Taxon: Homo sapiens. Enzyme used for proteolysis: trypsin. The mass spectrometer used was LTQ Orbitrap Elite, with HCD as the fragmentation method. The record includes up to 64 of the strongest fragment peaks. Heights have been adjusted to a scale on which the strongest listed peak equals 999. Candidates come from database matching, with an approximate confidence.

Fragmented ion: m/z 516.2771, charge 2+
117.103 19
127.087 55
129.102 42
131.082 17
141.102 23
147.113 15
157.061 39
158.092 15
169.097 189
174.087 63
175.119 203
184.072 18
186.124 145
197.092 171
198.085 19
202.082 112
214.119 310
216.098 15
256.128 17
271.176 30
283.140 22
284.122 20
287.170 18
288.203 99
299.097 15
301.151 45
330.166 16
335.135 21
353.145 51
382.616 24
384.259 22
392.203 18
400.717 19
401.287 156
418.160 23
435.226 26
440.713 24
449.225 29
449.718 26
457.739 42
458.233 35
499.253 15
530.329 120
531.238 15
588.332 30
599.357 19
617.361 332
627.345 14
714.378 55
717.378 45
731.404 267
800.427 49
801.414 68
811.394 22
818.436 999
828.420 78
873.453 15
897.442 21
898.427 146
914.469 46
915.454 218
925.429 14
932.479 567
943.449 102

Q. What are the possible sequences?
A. VNSNSELIR 0.99

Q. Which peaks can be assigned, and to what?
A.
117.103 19 ?
127.087 55 ?
129.102 42 ?
131.082 17 ?
141.102 23 ?
147.113 15 ?
157.061 39 ?
158.092 15 y1-NH3
169.097 189 ?
174.087 63 NS-CO internal
175.119 203 y1
184.072 18 NS-H2O internal
186.124 145 a2
197.092 171 b2-NH3
198.085 19 ?
202.082 112 NS internal
214.119 310 b2
216.098 15 ?
256.128 17 ?
271.176 30 y2-NH3
283.140 22 b3-H2O
284.122 20 b3-NH3
287.170 18 ?
288.203 99 y2
299.097 15 ?
301.151 45 b3
330.166 16 SEL internal
335.135 21 ?
353.145 51 ?
382.616 24 ?
384.259 22 y3-NH3
392.203 18 ?
400.717 19 y7-H2O^2+
401.287 156 y3
418.160 23 SNSE internal
435.226 26 ?
440.713 24 ?
449.225 29 ?
449.718 26 ?
457.739 42 y8-H2O^2+
458.233 35 y8-NH3^2+
499.253 15 ?
530.329 120 y4
531.238 15 ?
588.332 30 ?
599.357 19 y5-H2O
617.361 332 y5
627.345 14 ?
714.378 55 y6-NH3
717.378 45 ?
731.404 267 y6
800.427 49 y7-H2O
801.414 68 y7-NH3
811.394 22 ?
818.436 999 y7
828.420 78 ?
873.453 15 ?
897.442 21 ?
898.427 146 ?
914.469 46 y8-H2O
915.454 218 y8-NH3
925.429 14 ?
932.479 567 y8
943.449 102 ?

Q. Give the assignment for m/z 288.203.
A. That's y2 at m/z 288.203, in other words the last 2 residues (IR), charge 1+.

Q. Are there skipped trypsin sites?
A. There are none.